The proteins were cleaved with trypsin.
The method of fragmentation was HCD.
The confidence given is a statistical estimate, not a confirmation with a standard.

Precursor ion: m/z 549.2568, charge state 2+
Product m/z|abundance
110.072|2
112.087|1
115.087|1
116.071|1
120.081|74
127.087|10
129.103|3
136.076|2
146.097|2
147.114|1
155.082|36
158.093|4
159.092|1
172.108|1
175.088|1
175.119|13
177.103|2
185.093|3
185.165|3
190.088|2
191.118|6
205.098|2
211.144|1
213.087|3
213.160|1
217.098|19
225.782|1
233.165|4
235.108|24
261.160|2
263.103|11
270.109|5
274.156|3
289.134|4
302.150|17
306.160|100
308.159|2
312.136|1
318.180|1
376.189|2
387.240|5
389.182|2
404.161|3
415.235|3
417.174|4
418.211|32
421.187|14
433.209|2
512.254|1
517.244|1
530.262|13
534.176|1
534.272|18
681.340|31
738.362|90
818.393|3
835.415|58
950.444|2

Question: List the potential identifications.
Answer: FDPGFIDMR
ID confidence: 0.99
Could also be: nothing close

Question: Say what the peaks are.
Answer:
175.119 → y1
306.160 → y2
421.187 → y3
534.272 → y4
681.340 → y5
738.362 → y6
835.415 → y7
418.211 → y7++
950.444 → y8
263.103 → b2
417.174 → b4
158.093 → y1-NH3
289.134 → y2-NH3
404.161 → y3-NH3
517.244 → y4-NH3
818.393 → y7-NH3
235.108 → a2
389.182 → a4
127.087 → int PG-CO
155.082 → int PG
177.103 → int GF-CO
185.093 → int DP-CO
205.098 → int GF
213.087 → int DP
233.165 → int FI-CO
261.160 → int FI
270.109 → int DPG
302.150 → int PGF
318.180 → int GFI
376.189 → int FID
415.235 → int PGFI
433.209 → int GFID
530.262 → int PGFID
112.087 → immonium R-NH3
120.081 → immonium F